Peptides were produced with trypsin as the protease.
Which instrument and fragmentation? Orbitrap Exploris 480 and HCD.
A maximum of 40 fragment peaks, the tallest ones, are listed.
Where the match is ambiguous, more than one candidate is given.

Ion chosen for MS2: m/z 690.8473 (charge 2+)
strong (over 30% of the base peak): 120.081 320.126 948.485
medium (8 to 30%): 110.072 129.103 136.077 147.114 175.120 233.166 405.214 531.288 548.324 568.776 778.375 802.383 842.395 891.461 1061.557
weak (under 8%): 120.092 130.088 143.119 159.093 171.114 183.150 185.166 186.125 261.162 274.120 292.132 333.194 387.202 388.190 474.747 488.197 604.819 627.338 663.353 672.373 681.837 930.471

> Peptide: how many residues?
Number of residues: 12.

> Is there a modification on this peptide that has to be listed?
None to report.

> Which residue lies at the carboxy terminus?
Residue: lysine (K).

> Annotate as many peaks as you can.
| m/z | ion |
|---|---|
| 948.485 | y_8 |
| 120.081 | F immonium |
| 320.126 | b_3 |
| 129.103 | y_1-H2O |
| 778.375 | y_6 |
| 1061.557 | y_9 |
| 891.461 | y_7 |
| 233.166 | internal FL-CO |
| 147.114 | y_1 |
| 531.288 | y_9^2 |
| 548.324 | y_4 |
| 663.353 | y_5 |
| 604.819 | y_10^2 |
| 143.119 | internal LG-CO |
| 930.471 | y_8-H2O |
| 333.194 | y_2 |
| 130.088 | y_1-NH3 |
| 171.114 | internal LG |
| 681.837 | parent-H2O^2 |
| 474.747 | y_8^2 |
| 261.162 | internal FL |
| 292.132 | a_3 |
| 159.093 | W immonium |

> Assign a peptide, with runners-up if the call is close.
#1 GDFLGLDDSKWK, near certain, 99%

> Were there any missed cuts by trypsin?
The peptide has 1, after K10.

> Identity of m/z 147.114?
The annotation at m/z 147.114 is y_1, which stands for the last residue (K), charge 1+.

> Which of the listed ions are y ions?
y1, y2, y4, y5, y6, y7, y8, y9 and y10.

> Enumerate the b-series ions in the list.
b3.